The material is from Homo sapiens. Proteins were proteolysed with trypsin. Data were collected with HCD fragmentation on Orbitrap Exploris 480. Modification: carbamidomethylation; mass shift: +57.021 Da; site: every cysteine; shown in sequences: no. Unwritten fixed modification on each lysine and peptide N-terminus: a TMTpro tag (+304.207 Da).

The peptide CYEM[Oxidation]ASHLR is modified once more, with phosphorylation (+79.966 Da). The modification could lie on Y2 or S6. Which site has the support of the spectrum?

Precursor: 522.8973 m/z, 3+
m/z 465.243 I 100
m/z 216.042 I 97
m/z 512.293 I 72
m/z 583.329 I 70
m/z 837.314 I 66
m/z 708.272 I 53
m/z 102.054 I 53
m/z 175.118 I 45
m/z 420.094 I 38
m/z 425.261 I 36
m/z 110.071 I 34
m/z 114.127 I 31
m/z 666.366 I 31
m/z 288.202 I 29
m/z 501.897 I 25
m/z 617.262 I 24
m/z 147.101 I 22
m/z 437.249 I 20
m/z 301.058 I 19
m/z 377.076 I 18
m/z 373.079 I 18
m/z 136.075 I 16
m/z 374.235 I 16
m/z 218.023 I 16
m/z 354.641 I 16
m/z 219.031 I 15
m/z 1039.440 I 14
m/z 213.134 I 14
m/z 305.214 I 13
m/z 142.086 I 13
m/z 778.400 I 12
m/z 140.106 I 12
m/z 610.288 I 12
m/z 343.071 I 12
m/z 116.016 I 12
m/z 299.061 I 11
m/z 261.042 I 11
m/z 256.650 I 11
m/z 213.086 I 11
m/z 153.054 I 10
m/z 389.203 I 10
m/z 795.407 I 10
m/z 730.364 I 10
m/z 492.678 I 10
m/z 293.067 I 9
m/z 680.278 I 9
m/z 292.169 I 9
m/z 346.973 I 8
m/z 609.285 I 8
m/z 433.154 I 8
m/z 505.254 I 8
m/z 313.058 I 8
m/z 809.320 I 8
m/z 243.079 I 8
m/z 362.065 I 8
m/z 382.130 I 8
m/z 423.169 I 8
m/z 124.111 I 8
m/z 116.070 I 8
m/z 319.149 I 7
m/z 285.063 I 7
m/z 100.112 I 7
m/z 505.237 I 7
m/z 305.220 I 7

Modification at Y2 explains y4 at 512.293, y5 at 583.329 and b3 at 837.314; modification at S6 does not. The site of modification is Y2; the peptide is CY[Phospho]EM[Oxidation]ASHLR.

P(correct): 99%
What each peak is:
| m/z | ion |
|---|---|
| 102.05 | immonium E |
| 110.07 | immonium H |
| 136.08 | immonium Y |
| 175.12 | y1 |
| 213.13 | y3 2+ |
| 216.04 | immonium Y(ph) |
| 256.65 | y4 2+ |
| 288.20 | y2 |
| 292.17 | y5 2+ |
| 305.21 | intact tag |
| 373.08 | internal Y[Phospho]E |
| 425.26 | y3 |
| 437.25 | a1 |
| 465.24 | b1 |
| 512.29 | y4 |
| 583.33 | y5 |
| 666.37 | y6-CH4SO |
| 680.28 | a2 |
| 708.27 | b2 |
| 730.36 | y6 |
| 795.41 | y7-CH4SO |
| 809.32 | a3 |
| 837.31 | b3 |